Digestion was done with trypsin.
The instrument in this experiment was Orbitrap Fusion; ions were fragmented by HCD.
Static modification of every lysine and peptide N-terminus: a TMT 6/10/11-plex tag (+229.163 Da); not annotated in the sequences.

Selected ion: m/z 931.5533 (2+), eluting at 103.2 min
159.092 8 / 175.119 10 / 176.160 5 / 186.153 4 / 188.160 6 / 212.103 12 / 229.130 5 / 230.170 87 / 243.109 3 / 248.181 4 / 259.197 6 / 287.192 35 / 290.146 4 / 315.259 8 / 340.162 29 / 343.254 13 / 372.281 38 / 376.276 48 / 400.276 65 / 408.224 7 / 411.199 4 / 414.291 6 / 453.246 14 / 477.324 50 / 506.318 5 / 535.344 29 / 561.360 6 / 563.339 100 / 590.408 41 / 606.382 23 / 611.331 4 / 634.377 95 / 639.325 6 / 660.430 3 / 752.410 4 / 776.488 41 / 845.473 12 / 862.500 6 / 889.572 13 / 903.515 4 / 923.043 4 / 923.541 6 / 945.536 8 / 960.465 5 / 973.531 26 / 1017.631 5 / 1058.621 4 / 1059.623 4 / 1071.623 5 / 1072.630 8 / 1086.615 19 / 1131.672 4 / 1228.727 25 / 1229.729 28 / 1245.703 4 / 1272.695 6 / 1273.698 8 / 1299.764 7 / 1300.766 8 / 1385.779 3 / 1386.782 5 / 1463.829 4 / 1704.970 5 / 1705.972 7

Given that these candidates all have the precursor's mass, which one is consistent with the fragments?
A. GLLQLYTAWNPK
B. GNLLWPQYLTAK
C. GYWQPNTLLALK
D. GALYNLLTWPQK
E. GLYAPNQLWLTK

E (GLYAPNQLWLTK).

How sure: confident
Marked peaks: 159.092: immonium W; 212.103: internal PN; 230.170: intact tag; 243.109: internal NQ; 259.197: a1; 287.192: b1; 340.162: internal PNQ; 372.281: a2; 376.276: y1; 400.276: b2; 411.199: internal APNQ; 453.246: internal PNQL; 477.324: y2; 535.344: a3; 563.339: b3; 590.408: y3; 606.382: a4; 634.377: b4; 639.325: internal PNQLW; 752.410: internal PNQLWL; 776.488: y4; 845.473: b6; 889.572: y5; 923.043: prec-NH3 2+; 923.541: prec-NH3 2+ isotope; 945.536: a7; 973.531: b7; 1017.631: y6; 1058.621: a8; 1059.623: a8 isotope; 1086.615: b8; 1131.672: y7; 1228.727: y8; 1229.729: y8 isotope; 1272.695: b9; 1273.698: b9 isotope; 1299.764: y9; 1300.766: y9 isotope; 1385.779: b10; 1386.782: b10 isotope